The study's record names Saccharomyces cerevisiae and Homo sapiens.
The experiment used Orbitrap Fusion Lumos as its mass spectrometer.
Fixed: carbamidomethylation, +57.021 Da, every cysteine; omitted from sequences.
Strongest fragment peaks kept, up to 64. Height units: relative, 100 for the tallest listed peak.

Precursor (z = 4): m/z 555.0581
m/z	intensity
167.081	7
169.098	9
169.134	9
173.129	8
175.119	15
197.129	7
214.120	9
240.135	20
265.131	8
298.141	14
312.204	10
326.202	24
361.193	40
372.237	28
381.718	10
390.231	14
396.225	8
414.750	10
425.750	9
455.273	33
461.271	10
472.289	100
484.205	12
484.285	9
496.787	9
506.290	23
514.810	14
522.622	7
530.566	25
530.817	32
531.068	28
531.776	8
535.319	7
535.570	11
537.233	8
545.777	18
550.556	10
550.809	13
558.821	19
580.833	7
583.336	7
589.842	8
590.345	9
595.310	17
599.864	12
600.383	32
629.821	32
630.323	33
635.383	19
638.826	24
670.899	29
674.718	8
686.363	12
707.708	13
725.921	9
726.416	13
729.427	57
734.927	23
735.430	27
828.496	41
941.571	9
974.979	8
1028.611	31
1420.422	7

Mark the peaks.
* 175.119 = y1
* 472.289 = y4
* 600.383 = y5
* 729.427 = y6
* 828.496 = y7
* 414.750 = y7^2+
* 1028.611 = y9
* 514.810 = y9^2+
* 599.864 = y11^2+
* 635.383 = y12^2+
* 670.899 = y13^2+
* 734.927 = y14^2+
* 372.237 = b3
* 545.777 = b10^2+
* 595.310 = b11^2+
* 638.826 = b12^2+
* 725.921 = y14-18^2+
* 726.416 = y14-17^2+
* 455.273 = b4-98
* 326.202 = b6-98^2+
* 390.231 = b7-98^2+
* 425.750 = b8-98^2+
* 461.271 = b9-98^2+
* 496.787 = b10-98^2+
* 589.842 = b12-98^2+
* 629.821 = b12-18^2+
* 686.363 = b13-18^2+
* 530.566 = precursor-98^4+
* 550.556 = precursor-18^4+
* 550.809 = precursor-17^4+
* 169.134 = int(PV-28)
* 197.129 = int(PV)
* 214.120 = int(AAA)
* 396.225 = int(PVQA)
* 530.817 = precursor-98^4+ isotope
* 531.068 = precursor-98^4+ 2nd isotope
* 590.345 = b12-98^2+ isotope
* 630.323 = b12-18^2+ isotope
* 735.430 = y14^2+ isotope

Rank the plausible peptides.
1. RSKT[Phospho]PVQAAAVSIVEKPVTR: probable
2. RS[Phospho]KTPVQAAAVSIVEKPVTR: outside chance

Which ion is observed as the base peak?
That peak, m/z 472.289, is y4: the last 4 residues (PVTR), charge 1+.

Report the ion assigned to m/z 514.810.
m/z 514.810 is assigned as y9^2+, that is, the last 9 residues (SIVEKPVTR), charge 2+.